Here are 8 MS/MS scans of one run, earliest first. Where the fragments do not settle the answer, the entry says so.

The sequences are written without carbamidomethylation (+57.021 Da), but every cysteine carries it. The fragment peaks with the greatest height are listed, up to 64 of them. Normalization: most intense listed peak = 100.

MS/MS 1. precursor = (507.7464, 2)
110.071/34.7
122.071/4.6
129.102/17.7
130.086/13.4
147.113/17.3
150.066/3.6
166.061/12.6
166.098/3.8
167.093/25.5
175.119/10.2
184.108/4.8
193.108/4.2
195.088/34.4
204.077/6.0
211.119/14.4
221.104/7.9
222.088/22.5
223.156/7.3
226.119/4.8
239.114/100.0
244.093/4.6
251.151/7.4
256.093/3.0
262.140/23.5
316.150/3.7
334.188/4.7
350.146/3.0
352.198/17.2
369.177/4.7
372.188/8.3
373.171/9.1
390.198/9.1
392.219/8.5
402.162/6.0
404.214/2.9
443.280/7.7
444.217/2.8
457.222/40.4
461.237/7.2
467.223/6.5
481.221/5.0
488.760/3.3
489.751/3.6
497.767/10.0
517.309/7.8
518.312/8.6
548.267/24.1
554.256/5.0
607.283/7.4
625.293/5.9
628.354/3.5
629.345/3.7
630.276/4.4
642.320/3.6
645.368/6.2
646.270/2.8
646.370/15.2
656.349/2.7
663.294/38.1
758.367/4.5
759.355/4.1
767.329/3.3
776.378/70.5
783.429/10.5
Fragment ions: 147.113 = y1, 262.140 = y2, 390.198 = y3, 461.237 = y4, 548.267 = y5, 663.294 = y6, 776.378 = y7, 457.222 = y8++, 239.114 = b2, 352.198 = b3, 467.223 = b4, 554.256 = b5, 625.293 = b6, 129.102 = y1-H2O, 130.086 = y1-NH3, 372.188 = y3-H2O, 373.171 = y3-NH3, 646.270 = y6-NH3, 758.367 = y7-H2O, 759.355 = y7-NH3, 221.104 = b2-H2O, 334.188 = b3-H2O, 607.283 = b6-H2O, 211.119 = a2, 223.156 = internal HL-CO, 244.093 = internal QD, 251.151 = internal HL, 316.150 = internal LDS, 402.162 = internal DSAQ, 110.071 = immonium H
Best match: THLDSAQDK
Match confidence: 0.99
Modifications: none
Monoisotopic mass: 1013.4778 Da
Intensity explained: 67%
Backbone bonds with an ion: 8 of 8
Precursor neutral mass: 1013.478 Da

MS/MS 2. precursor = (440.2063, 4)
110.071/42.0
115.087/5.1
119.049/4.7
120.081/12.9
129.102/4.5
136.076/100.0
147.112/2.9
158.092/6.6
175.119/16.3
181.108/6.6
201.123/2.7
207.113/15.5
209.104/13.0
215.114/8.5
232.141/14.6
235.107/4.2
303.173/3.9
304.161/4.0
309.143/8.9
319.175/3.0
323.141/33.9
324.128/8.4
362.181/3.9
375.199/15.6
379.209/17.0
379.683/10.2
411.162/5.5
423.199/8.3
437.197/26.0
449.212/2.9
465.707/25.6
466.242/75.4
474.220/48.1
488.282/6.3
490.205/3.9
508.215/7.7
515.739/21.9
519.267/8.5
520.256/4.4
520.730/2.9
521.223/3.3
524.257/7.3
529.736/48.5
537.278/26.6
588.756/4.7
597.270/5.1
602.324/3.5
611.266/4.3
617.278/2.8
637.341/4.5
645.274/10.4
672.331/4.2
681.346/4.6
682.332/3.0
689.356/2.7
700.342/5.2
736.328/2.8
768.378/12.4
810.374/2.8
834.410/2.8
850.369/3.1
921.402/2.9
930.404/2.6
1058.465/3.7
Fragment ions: 175.119 = y1, 232.141 = y2, 379.209 = y3, 466.242 = y4, 537.278 = y5, 700.342 = y6, 209.104 = b2, 324.128 = b3, 411.162 = b4, 508.215 = b5, 645.274 = b6, 323.141 = b6++, 379.683 = b7++, 437.197 = b8++, 930.404 = b9, 465.707 = b9++, 1058.465 = b10, 529.736 = b10++, 611.266 = b11++, 158.092 = y1-NH3, 215.114 = y2-NH3, 362.181 = y3-NH3, 449.212 = y4-NH3, 519.267 = y5-H2O, 520.256 = y5-NH3, 682.332 = y6-H2O, 490.205 = b5-H2O, 520.730 = b10-H2O++, 521.223 = b10-NH3++, 181.108 = a2, 617.278 = a6, 207.113 = internal YA-CO, 235.107 = internal YA, 423.199 = internal HLDG, 110.071 = immonium H, 120.081 = immonium F, 136.076 = immonium Y
Best match: HADSPHLDGQYASFGR
Match confidence: 0.99
Modifications: none
Monoisotopic mass: 1756.7917 Da
Intensity explained: 75%
Backbone bonds with an ion: 14 of 15
Precursor neutral mass: 1756.796 Da

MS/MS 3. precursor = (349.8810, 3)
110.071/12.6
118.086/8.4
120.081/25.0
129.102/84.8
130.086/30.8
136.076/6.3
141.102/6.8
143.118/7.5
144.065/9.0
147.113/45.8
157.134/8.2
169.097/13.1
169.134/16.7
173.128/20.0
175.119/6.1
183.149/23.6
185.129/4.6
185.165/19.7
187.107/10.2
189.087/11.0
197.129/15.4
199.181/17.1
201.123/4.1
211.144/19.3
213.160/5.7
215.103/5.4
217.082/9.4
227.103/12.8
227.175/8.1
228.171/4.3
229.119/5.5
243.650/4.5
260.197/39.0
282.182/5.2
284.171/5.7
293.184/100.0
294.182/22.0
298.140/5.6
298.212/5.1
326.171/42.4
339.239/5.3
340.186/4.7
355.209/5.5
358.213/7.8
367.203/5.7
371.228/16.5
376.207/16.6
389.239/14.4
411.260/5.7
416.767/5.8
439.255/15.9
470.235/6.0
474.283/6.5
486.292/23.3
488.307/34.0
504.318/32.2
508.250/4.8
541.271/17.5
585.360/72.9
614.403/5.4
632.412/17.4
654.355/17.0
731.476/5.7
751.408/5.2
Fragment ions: 147.113 = y1, 294.182 = y2, 504.318 = y4, 632.412 = y5, 731.476 = y6, 416.767 = y7++, 474.283 = y8++, 215.103 = b2, 129.102 = y1-H2O, 130.086 = y1-NH3, 298.140 = b3-H2O, 187.107 = a2, 339.239 = internal KPL, 358.213 = internal PLF, 120.081 = immonium F
Best match: VDTVKPLFK selected as M+1
Match confidence: 0.99
Modifications: none
Monoisotopic mass: 1045.6172 Da
Intensity explained: 29%
Backbone bonds with an ion: 7 of 8
Precursor neutral mass: 1046.621 Da (M+1 peak)

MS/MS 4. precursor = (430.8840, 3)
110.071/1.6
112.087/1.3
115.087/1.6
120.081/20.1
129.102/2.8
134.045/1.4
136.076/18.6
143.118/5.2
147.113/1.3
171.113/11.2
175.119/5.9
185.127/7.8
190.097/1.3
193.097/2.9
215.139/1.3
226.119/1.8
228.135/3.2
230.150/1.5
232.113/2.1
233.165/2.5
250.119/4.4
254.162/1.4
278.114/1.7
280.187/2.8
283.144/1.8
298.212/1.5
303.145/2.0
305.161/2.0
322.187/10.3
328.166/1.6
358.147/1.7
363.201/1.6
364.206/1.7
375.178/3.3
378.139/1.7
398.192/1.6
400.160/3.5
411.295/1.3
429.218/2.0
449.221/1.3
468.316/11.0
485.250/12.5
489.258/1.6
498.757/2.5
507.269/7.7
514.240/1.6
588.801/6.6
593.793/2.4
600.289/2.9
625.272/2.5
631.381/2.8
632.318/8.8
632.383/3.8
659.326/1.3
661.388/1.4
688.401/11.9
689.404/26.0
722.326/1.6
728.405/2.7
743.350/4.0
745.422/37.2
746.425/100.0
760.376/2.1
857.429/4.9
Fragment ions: 175.119 = y1, 322.187 = y2, 485.250 = y3, 632.318 = y4, 760.376 = y5, 857.429 = y6, 429.218 = y6++, 507.269 = y7++, 588.801 = y8++, 278.114 = b2, 659.326 = b5, 305.161 = y2-NH3, 743.350 = y5-NH3, 498.757 = y7-NH3++, 514.240 = b4-NH3, 250.119 = a2, 112.087 = immonium R-NH3, 120.081 = immonium F, 136.076 = immonium Y
Best match: NYRPQFYFR
Match confidence: 0.99
Modifications: none
Monoisotopic mass: 1289.6305 Da
Intensity explained: 29%
Backbone bonds with an ion: 8 of 8
Precursor neutral mass: 1289.630 Da

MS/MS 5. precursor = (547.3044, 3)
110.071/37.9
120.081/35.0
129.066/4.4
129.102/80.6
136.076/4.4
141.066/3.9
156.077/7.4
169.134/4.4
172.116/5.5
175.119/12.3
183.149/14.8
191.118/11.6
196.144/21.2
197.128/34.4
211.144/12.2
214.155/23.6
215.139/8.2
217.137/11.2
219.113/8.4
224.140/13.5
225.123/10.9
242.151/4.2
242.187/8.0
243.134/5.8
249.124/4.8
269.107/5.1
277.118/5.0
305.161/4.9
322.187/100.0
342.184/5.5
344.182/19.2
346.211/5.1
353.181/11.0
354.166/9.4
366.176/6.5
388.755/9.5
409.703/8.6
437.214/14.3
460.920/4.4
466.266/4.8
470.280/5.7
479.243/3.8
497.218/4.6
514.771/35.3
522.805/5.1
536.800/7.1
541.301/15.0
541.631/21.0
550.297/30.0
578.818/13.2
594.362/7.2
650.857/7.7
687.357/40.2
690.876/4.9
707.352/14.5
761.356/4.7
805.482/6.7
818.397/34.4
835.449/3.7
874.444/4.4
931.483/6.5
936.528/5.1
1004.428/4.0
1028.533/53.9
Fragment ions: 175.119 = y1, 322.187 = y2, 437.214 = y3, 219.113 = y3++, 550.297 = y4, 687.357 = y5, 344.182 = y5++, 818.397 = y6, 409.703 = y6++, 931.483 = y7, 1028.533 = y8, 514.771 = y8++, 578.818 = y9++, 242.151 = b2, 305.161 = y2-NH3, 690.876 = y11-H2O++, 224.140 = b2-H2O, 225.123 = b2-NH3, 353.181 = b3-H2O, 354.166 = b3-NH3, 466.266 = b4-H2O, 594.362 = b5-H2O, 346.211 = b6-H2O++, 805.482 = b7-NH3, 936.528 = b8-NH3, 536.800 = b9-H2O++, 650.857 = b11-H2O++, 214.155 = a2, 541.301 = parent-H2O+++, 541.631 = parent-NH3+++, 183.149 = internal PI-CO, 211.144 = internal PI, 215.139 = internal LE-CO, 242.187 = internal LK, 243.134 = internal LE, 269.107 = internal MH, 342.184 = internal PIM, 366.176 = internal HLD, 470.280 = internal KPIM, 479.243 = internal PIMH, 497.218 = internal MHLD, 707.352 = internal PIMHLD, 110.071 = immonium H, 120.081 = immonium F
Best match: QLELKPIMHLDFR
Match confidence: 0.99
Modifications: none
Monoisotopic mass: 1638.8916 Da
Intensity explained: 75%
Backbone bonds with an ion: 10 of 12
Precursor neutral mass: 1638.891 Da

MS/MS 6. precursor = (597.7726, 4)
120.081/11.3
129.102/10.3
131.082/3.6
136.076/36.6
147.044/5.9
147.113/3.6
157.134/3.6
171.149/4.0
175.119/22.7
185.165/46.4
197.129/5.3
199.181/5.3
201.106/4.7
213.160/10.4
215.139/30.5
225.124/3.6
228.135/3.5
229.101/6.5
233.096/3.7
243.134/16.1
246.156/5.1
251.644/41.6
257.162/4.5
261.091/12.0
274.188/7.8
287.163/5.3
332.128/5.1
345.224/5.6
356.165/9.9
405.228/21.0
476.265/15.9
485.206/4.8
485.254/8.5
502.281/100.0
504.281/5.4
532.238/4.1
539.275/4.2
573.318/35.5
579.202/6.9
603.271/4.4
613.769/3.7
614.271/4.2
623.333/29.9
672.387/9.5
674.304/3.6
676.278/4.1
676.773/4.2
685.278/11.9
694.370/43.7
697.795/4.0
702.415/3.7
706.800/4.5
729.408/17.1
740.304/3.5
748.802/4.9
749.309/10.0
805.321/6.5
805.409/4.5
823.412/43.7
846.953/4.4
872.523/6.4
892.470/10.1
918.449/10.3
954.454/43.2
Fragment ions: 175.119 = y1, 274.188 = y2, 405.228 = y3, 502.281 = y4, 251.644 = y4++, 573.318 = y5, 287.163 = y5++, 672.387 = y6, 729.408 = y7, 892.470 = y8, 213.160 = b2, 748.802 = b11++, 257.162 = y2-NH3, 485.254 = y4-NH3, 185.165 = a2, 201.106 = internal PM-CO, 228.135 = internal IN, 229.101 = internal PM, 504.281 = internal INYL, 136.076 = immonium Y
Best match: VINYLRDYYDQYGVAPMVR plus an iron(III) ion in place of three protons (+52.911 Da), site not determined
Match confidence: 0.90
Precursor neutral mass: 2387.061 Da

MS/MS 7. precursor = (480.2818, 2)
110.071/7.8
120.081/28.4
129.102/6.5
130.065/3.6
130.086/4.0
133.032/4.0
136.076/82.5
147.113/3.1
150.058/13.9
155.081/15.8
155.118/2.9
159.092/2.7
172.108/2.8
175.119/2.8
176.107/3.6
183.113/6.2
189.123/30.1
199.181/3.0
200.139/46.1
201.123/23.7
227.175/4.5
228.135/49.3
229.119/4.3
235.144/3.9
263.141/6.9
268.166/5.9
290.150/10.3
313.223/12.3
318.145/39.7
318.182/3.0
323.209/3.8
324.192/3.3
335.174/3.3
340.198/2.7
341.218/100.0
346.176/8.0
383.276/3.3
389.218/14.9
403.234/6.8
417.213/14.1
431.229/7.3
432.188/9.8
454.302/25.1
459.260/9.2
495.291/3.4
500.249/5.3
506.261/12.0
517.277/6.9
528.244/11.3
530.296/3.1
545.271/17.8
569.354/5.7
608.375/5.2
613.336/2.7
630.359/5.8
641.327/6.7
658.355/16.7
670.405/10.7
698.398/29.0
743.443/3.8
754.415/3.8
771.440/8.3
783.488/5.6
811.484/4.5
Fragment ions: 189.123 = y2, 506.261 = y5, 228.135 = b2, 341.218 = b3, 454.302 = b4, 608.375 = b6, 771.440 = b7, 323.209 = b3-H2O, 324.192 = b3-NH3, 754.415 = b7-NH3, 200.139 = a2, 313.223 = a3, 743.443 = a7, 155.081 = internal PG, 199.181 = internal LI-CO, 227.175 = internal LI, 235.144 = internal YV-CO, 263.141 = internal YV, 268.166 = internal IPG, 318.145 = internal PGY, 417.213 = internal PGYV, 431.229 = internal IPGY, 136.076 = immonium Y
Best match: NLIIPGYVA
Match confidence: 0.95
Modifications: none
Monoisotopic mass: 958.5488 Da
Intensity explained: 60%
Backbone bonds with an ion: 5 of 8
Precursor neutral mass: 958.549 Da

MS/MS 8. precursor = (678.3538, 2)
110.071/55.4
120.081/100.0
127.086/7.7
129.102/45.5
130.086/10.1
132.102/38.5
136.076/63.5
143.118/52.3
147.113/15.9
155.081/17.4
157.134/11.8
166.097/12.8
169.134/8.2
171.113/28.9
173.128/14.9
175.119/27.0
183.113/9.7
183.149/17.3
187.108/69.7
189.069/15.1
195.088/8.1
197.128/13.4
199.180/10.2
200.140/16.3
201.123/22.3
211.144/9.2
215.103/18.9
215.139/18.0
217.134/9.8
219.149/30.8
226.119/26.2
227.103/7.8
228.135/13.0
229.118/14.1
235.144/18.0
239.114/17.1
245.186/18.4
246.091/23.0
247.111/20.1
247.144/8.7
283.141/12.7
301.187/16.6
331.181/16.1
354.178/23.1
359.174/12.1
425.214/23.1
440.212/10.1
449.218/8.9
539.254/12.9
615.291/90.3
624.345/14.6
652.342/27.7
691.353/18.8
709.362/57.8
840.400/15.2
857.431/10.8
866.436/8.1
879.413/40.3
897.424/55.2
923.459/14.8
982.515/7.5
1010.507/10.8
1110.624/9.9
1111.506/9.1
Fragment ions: 132.102 = y1, 245.186 = y2, 215.103 = b2, 440.212 = b5, 866.436 = b11, 923.459 = b12, 1111.506 = b14, 187.108 = a2
Best match: DVPGAGAAGGLGMGLL
Match confidence: 0.80
Alternatives: something unlisted [0.20]
Precursor neutral mass: 1354.693 Da

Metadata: Protein digestion was performed with trypsin. Precursors were fragmented using HCD; instrument: Orbitrap Exploris 480.